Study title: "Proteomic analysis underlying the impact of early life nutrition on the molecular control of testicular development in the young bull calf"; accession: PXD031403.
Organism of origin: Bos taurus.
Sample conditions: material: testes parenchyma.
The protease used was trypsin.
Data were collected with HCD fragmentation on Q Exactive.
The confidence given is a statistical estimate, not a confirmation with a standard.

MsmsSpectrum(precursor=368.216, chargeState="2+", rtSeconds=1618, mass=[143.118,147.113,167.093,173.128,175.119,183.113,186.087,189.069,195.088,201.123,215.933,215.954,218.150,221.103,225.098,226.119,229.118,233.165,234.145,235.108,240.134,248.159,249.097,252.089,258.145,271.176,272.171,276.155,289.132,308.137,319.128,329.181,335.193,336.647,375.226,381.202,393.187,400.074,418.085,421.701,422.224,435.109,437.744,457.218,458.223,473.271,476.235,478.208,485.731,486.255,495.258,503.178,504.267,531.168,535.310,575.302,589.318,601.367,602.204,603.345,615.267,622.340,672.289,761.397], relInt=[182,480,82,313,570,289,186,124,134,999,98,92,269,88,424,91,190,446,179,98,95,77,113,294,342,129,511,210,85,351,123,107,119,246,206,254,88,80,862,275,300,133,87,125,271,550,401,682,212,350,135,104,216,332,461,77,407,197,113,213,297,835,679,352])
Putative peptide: LSLSTSK, confident
Modified residues: none
Molecular formula: C31H58N8O12
Matched intensity: 25%
Cleavages seen: 6 of 6
Precursor neutral mass: 734.417 Da
Residues the ladder does not order: none
Annotation:
b2	201.12
y6	622.34
y1	147.11
y5	535.31
b6	589.32
a2	173.13
y4	422.22
b2-18	183.11
y2	234.15
y3	335.19